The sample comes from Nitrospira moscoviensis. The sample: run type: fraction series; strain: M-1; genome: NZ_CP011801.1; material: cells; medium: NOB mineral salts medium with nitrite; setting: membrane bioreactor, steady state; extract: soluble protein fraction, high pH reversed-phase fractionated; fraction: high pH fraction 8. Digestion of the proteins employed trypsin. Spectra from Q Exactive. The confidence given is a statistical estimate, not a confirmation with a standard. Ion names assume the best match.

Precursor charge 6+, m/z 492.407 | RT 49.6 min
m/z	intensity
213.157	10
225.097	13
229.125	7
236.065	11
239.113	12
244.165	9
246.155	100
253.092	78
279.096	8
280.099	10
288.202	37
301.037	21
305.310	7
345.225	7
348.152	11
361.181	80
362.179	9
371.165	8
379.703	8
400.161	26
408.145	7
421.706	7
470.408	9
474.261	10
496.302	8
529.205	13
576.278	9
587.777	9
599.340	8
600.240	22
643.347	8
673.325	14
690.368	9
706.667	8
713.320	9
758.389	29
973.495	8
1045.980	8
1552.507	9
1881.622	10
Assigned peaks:
mz,ion
246.155,y2
361.181,y3
474.261,y4
253.092,b2
400.161,b3
529.205,b4
600.240,b5
713.320,b6
706.667,b18³⁺
229.125,y4-NH3²⁺
225.097,a2
239.113,int. TH
348.152,int. FEA
Sequence: DHFEAILDHKKEEMGVTHETQLDAR (very likely)
Molecular formula: C126H197N37O43S; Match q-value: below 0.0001; Protein match: Pyruvate, phosphate dikinase (ppdK, A0A0K2GF53); Residues: 155-179; Species: Nitrospira moscoviensis; Order not shown by the fragments: D1-H2, L7-H18, E19-Q21, A24-R25